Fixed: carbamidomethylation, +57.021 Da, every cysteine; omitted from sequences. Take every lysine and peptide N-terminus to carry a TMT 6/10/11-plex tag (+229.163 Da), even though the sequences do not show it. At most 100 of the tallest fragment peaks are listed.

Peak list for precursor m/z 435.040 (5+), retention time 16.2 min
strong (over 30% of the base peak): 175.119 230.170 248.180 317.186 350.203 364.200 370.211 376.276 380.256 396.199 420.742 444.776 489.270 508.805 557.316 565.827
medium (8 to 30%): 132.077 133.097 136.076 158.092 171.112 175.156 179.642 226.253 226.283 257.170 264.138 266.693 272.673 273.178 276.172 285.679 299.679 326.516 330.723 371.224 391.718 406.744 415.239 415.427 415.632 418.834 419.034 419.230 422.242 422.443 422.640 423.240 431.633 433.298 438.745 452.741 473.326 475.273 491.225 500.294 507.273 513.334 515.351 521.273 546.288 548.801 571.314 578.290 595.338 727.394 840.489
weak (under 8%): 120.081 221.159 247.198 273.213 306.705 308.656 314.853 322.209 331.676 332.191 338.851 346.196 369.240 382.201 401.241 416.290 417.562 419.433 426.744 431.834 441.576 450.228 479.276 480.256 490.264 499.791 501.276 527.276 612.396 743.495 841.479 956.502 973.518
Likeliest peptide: RM(ox)EELHNQEVQKR, probability 0.99
PTMs: oxidation on M2; Elemental formula: C85[13C]8H157N27[15N]2O28S; Calculated mass: 2170.1683 Da; Share of listed intensity explained: 38%; Source protein: Non-POU domain-containing octamer-binding protein (NONO, Q15233); Residues: 325-337; Species: Homo sapiens; Stretches of unproven order: R1-E3
Peaks accounted for: tag ion = 230.17, y7²⁺ = 565.83, y4²⁺ = 380.26, y1 = 175.12, b4²⁺ = 396.20, y6²⁺ = 508.81, y5²⁺ = 444.78, y7-NH3²⁺ = 557.32, precursor-CH4SO⁵⁺ M+1 = 422.44, y3²⁺ = 330.72, y6-NH3²⁺ = 500.29, precursor-CH4SO⁵⁺ = 422.24, b5²⁺ = 452.74, b6²⁺ = 521.27, b4-CH4SO = 727.39, y8³⁺ = 423.24, precursor-CH4SO⁵⁺ M+2 = 422.64, y2²⁺ = 266.69, y1-NH3 = 158.09, b7²⁺ = 578.29, precursor-NH3⁵⁺ = 431.63, y2-NH3 = 515.35, precursor-NH3⁵⁺ M+1 = 431.83, y3-NH3²⁺ = 322.21, b3²⁺ = 331.68

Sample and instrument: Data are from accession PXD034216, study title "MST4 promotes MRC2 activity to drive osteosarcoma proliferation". Sample from Homo sapiens. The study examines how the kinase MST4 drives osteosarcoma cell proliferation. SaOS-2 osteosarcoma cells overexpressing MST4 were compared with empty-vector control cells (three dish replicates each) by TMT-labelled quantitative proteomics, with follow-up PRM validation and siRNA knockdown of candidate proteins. Peptides were generated by digestion with trypsin. Fragmentation was carried out by HCD, with Orbitrap Fusion as the instrument.